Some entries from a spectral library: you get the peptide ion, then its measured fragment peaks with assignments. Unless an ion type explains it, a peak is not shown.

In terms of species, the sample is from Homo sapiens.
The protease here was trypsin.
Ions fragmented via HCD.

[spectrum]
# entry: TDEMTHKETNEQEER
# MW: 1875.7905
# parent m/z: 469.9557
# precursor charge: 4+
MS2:
- 158.093|4 <y1-NH3>
- 175.119|48 <y1>
- 189.088|30 <a2>
- 199.072|20 <b2-H2O>
- 217.083|53 <b2>
- 233.097|4 <internal MT>
- 239.114|8 <internal TH>
- 245.078|34 <internal DE>
- 266.162|6 <internal HK>
- 304.163|71 <y2>
- 346.125|11 <b3>
- 415.194|26 <y3-H2O>
- 433.206|100 <y3>
- 528.721|5 <b9-NH3++>
- 537.236|7 <b9++>
- 544.238|44 <y4-NH3>
- 561.265|49 <y4>
- 592.590|10 <y14+++>
- 592.924|21 <y14+++ isotope>
- 594.253|11 <b10++>
- 641.781|6 <y10-NH3++>
- 650.295|21 <y10++>
- 672.296|11 <y5-H2O>
- 673.286|8 <y5-NH3>
- 690.309|7 <y5>
- 692.320|7 <y11-NH3++>
- 757.829|6 <y12-NH3++>
Estimated probability: 99%

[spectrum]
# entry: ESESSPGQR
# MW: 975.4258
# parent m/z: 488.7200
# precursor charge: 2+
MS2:
- 101.072|5 <Q immonium>
- 102.056|34 <a1>
- 158.093|5 <y1-NH3>
- 175.119|41 <y1>
- 189.088|10 <a2>
- 199.072|30 <b2-H2O>
- 217.082|15 <b2>
- 229.131|17 <y4++>
- 272.648|2 <y5++>
- 303.178|2 <y2>
- 328.114|22 <b3-H2O>
- 360.200|10 <y3>
- 440.228|7 <y4-NH3>
- 457.253|100 <y4>
- 544.286|29 <y5>
- 631.318|37 <y6>
- 742.353|2 <y7-H2O>
- 760.364|12 <y7>
Estimated probability: 99%

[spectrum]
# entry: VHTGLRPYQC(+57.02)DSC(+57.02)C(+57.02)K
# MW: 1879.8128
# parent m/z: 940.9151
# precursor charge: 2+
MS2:
- 133.044|6 <C(cam) immonium>
- 147.113|6 <y1>
- 209.140|15 <a2>
- 237.135|87 <b2>
- 289.134|13 <y2-H2O>
- 290.118|5 <y2-NH3>
- 307.144|82 <y2>
- 338.183|28 <b3>
- 467.175|30 <y3>
- 480.296|6 <a5>
- 508.288|11 <b5>
- 554.208|100 <y4>
- 664.396|53 <b6>
- 669.238|16 <y5>
- 698.826|5 <b12-H2O++>
- 778.844|6 <b13-H2O++>
- 779.338|15 <b13-NH3++>
- 787.851|12 <b13++>
- 813.846|6 <y13-H2O++>
- 822.855|58 <y13++>
- 829.266|22 <y6>
- 867.864|17 <b14++>
- 868.365|24 <b14++ isotope>
- 882.381|5 <y14-H2O++>
- 891.386|35 <y14++>
- 924.510|16 <b8>
- 931.909|65 <prec-H2O++>
- 957.322|5 <y7>
- 1052.562|27 <b9>
- 1212.590|6 <b10>
- 1217.437|35 <y9>
- 1310.590|5 <b11-NH3>
- 1311.602|6 <b11-NH3 isotope>
- 1327.630|89 <b11>
- 1373.539|13 <y10>
- 1414.644|16 <b12>
- 1526.638|5 <y12-NH3>
- 1543.642|20 <y12>
- 1574.693|17 <b13>
- 1626.680|5 <y13-H2O>
- 1627.674|6 <y13-NH3>
- 1644.698|30 <y13>
Estimated probability: 99%